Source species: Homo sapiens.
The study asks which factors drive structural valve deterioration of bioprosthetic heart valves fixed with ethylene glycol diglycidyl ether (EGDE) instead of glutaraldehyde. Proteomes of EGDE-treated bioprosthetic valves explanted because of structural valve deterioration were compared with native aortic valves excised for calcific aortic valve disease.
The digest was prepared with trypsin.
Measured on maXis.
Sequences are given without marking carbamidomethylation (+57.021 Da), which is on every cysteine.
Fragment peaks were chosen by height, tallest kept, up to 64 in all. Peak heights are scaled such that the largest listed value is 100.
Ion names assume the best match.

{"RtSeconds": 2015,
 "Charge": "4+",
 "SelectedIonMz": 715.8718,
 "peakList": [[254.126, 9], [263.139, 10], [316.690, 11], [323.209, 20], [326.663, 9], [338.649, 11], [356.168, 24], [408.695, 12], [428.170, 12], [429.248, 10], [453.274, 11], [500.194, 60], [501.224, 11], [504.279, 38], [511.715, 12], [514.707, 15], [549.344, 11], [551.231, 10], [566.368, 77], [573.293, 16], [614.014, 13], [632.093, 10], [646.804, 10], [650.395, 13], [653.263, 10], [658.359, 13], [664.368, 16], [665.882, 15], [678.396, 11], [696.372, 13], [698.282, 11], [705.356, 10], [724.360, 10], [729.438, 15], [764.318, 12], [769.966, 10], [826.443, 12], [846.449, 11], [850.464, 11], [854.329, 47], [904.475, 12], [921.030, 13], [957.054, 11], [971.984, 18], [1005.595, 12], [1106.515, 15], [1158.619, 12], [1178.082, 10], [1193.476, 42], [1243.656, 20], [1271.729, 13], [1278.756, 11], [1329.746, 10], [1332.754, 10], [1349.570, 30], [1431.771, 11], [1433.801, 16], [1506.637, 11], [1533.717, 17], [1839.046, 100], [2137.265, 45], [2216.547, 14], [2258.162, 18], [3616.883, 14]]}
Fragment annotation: none
Peptide call: unassigned